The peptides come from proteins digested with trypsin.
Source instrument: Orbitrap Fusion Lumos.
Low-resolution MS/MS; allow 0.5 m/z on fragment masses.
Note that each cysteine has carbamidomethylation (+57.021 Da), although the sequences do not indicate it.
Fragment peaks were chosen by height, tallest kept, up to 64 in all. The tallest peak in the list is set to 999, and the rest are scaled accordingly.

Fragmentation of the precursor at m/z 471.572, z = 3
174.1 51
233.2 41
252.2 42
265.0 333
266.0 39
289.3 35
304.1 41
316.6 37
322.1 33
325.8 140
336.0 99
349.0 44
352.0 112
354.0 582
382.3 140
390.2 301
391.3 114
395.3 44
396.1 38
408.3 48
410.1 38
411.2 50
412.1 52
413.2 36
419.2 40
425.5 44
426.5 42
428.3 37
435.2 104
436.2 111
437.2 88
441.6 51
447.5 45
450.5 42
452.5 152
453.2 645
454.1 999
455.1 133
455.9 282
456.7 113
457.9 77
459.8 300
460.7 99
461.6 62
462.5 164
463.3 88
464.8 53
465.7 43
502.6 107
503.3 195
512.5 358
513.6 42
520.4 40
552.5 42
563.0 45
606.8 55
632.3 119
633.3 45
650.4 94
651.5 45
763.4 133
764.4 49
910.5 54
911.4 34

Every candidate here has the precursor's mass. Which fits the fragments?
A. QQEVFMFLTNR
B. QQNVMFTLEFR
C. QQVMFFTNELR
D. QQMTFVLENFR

Option: A; peptide: QQEVFMFLTNR. b and y ions that find a matching peak: 11 for A, 1 for B, 5 for C and 4 for D.

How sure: firm
What each peak is: 252.2 y4++ | 289.3 y2 | 325.8 y5++ | 382.3 b6++ or y6-H2O++ | 390.2 y3 | 455.9 b7++ or y7-H2O++ | 464.8 y7++ | 503.3 y4 | 512.5 b8++ | 632.3 b5 | 633.3 b5 13C | 650.4 y5 | 651.5 y5 13C | 763.4 b6